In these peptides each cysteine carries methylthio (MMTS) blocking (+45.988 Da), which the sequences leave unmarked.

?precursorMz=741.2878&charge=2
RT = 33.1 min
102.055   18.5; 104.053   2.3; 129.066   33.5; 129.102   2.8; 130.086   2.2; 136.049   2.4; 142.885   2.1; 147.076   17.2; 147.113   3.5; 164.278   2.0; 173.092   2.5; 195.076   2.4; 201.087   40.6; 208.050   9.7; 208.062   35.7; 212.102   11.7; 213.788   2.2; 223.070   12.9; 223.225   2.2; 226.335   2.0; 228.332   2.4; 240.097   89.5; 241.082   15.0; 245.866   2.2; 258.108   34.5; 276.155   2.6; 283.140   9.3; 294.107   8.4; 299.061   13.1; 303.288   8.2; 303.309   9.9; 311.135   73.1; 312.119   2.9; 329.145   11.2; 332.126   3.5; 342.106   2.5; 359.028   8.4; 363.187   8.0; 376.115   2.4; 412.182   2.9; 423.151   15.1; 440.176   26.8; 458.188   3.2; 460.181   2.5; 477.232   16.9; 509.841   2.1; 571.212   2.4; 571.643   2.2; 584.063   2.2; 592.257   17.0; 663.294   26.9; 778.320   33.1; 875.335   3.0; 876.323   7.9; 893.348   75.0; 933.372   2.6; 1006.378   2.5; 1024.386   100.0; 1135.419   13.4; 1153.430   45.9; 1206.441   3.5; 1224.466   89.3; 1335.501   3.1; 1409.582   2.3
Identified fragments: 147.113 y1 | 276.155 y2 | 363.187 y3 | 477.232 y4 | 592.257 y5 | 663.294 y6 | 778.320 y7 | 893.348 y8 | 1024.386 y9 | 1153.430 y10 | 1224.466 y11 | 258.108 b2 | 329.145 b3 | 458.188 b4 | 129.102 y1-H2O | 130.086 y1-NH3 | 875.335 y8-H2O | 876.323 y8-NH3 | 1006.378 y9-H2O | 1135.419 y10-H2O | 1335.501 y12-NH3 | 240.097 b2-H2O | 241.082 b2-NH3 | 311.135 b3-H2O | 312.119 b3-NH3 | 440.176 b4-H2O | 571.212 b5-H2O | 102.055 a1 | 173.092 int(AE-CO) | 201.087 int(AE) | 332.126 int(AEM) | 376.115 int(EMD) | 104.053 imm(M)
Proposed sequence: EQAEMDDADNSEK - 99%
Mods: none
Formula: C56H88N16O29S
Theoretical neutral mass: 1480.5624 Da
Mass error: -0.9 ppm
Residues the ladder does not order: E1-Q2

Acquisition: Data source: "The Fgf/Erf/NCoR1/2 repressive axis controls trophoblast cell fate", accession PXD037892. Sample organism: Mus musculus. Recorded for this sample: strain: TSGFP trophoblast stem cell line; material: trophoblast stem cells; genotype: Tbl1x-3xFlag overexpression; treatment: PD0325901; dose: 3 µM; extract: anti-FLAG co-immunoprecipitation of nuclear extract, on-bead digest; method: Q Exactive HF. Proteolysis: trypsin. Acquired with HCD fragmentation.